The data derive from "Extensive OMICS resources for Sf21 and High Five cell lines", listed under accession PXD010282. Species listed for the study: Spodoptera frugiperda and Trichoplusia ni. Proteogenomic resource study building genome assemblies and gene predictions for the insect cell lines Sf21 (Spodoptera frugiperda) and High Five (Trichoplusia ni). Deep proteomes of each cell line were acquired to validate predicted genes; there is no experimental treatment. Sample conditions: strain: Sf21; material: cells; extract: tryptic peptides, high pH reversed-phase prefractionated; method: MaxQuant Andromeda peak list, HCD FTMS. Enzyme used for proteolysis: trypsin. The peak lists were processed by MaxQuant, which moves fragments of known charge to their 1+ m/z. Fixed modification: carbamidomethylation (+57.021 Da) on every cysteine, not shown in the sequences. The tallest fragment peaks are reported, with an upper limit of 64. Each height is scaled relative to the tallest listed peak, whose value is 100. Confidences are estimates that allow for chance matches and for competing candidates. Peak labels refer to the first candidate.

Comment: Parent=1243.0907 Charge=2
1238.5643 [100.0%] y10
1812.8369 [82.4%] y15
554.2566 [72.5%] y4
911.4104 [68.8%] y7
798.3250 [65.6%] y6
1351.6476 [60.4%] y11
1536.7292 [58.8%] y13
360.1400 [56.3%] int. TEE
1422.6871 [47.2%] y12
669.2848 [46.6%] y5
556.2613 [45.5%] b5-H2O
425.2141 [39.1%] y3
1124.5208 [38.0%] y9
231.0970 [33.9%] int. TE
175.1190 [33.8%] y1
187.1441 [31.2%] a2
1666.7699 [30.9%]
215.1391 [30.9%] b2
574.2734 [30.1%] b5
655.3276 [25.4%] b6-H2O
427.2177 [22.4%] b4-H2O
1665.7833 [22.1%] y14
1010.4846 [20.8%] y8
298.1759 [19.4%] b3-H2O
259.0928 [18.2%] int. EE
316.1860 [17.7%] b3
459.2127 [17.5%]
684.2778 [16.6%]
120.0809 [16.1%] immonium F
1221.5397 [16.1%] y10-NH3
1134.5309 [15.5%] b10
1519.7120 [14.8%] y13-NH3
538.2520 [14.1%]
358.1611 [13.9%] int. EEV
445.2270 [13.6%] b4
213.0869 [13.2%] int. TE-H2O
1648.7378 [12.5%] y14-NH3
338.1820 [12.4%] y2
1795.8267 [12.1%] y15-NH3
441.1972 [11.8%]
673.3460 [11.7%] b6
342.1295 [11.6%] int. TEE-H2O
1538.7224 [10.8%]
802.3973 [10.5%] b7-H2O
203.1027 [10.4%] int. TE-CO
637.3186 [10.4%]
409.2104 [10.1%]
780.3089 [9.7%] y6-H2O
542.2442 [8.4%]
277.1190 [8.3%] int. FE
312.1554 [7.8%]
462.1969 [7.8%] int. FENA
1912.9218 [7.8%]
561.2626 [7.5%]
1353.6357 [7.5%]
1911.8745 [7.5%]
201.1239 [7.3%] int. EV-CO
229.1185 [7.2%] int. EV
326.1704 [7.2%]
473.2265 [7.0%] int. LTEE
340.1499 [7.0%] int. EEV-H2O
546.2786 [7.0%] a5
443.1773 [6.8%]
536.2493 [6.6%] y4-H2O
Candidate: TLTEEVFENAINNVIEDESYR
ID confidence: firm, 99%
Modified residues: none | Calculated monoisotopic mass: 2484.1656 Da | Mass error: +0.5 ppm | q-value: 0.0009 | Residues whose order the peaks leave open: T1-L2